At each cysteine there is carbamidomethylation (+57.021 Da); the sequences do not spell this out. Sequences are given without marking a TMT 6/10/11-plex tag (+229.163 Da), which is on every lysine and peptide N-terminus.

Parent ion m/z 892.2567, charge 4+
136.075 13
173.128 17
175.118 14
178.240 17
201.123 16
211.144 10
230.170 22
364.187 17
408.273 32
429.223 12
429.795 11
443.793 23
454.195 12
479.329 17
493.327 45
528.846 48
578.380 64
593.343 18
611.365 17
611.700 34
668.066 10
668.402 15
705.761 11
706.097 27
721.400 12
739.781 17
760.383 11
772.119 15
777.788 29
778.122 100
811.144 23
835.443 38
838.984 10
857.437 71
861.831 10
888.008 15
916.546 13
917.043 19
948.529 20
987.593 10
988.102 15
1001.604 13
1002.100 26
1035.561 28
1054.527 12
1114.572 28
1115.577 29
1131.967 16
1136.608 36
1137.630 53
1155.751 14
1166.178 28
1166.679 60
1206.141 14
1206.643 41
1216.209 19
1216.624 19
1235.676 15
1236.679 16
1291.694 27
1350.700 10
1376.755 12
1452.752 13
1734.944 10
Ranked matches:
1. VKEAVAVPNRPPDAVLTDVTSLNQAALYR (99%)
Modified residues: only the fixed ones; Molecular formula: C153[13C]8H267N41[15N]2O47; Monoisotopic mass: 3565.0034 Da; Matched intensity: 54%; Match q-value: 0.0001; From protein: Hydroxysteroid 17-beta dehydrogenase 4 (HSD17B4, A0ABI7YI61); Neutral mass: 3564.998 Da; Residues whose order the peaks leave open: V1-E3, P8-D13, A14-V15, A25-Y28
What each peak is: {"136.08": "imm Y", "175.12": "y1", "230.17": "cleaved tag", "408.27": "b3 2+", "443.79": "b4 2+", "493.33": "b5 2+", "528.85": "b6 2+", "578.38": "b7 2+", "593.34": "y5", "611.37": "b13 3+", "611.70": "b13 3+ 13C", "668.07": "b15 3+", "668.40": "b15 3+ 13C", "705.76": "b16 3+", "706.10": "b16 3+ 13C", "721.40": "y6", "777.79": "b18 3+", "835.44": "y7", "888.01": "prec-NH3 4+", "916.55": "b13 2+", "917.04": "b13 2+ 13C", "948.53": "y8", "1001.60": "b15 2+", "1002.10": "b15 2+ 13C", "1035.56": "y9", "1136.61": "y10", "1155.75": "b7", "1166.18": "b18 2+", "1166.68": "b18 2+ 13C", "1206.14": "y22 2+", "1235.68": "y11", "1236.68": "y11 13C", "1350.70": "y12", "1734.94": "y16"}

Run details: The sample was taken from Felis catus. The sample: material: kidney cortex. Protein digestion was performed with trypsin. Instrument used: Orbitrap Fusion Lumos.